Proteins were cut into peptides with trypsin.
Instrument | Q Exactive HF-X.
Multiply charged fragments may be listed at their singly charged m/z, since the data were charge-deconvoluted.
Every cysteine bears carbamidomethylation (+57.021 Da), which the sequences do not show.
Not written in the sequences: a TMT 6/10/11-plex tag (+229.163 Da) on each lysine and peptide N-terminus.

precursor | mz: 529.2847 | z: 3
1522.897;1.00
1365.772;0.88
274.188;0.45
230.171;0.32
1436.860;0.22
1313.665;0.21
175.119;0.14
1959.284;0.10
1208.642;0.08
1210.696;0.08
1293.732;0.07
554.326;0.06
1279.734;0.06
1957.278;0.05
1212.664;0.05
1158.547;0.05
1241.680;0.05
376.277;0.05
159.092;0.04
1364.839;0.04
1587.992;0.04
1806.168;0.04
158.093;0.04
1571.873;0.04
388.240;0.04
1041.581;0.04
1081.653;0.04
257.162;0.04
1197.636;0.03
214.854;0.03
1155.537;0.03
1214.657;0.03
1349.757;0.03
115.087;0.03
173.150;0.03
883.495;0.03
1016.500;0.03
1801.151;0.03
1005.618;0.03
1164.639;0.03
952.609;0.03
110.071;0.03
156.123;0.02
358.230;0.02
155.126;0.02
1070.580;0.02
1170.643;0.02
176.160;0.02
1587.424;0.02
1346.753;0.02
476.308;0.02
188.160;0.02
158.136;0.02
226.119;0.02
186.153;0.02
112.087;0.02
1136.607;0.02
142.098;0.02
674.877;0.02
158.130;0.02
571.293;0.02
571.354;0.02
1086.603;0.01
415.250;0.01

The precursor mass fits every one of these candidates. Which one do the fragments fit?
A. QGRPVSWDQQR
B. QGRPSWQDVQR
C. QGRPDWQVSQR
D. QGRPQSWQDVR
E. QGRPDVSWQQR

D. Matched b and y ions per candidate: 4 for A, 4 for B, 4 for C, 7 for D and 4 for E.

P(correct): 0.99
Assigned peaks: immonium R-NH3 (112.087) | y1-NH3 (158.093) | immonium W (159.092) | y1 (175.119) | intact tag (230.171) | y2-NH3 (257.162) | y2 (274.188) | b1 (358.230) | b2 (415.250) | b3-NH3 (554.326) | b3 (571.354) | b6 (883.495) | b8 (1197.636)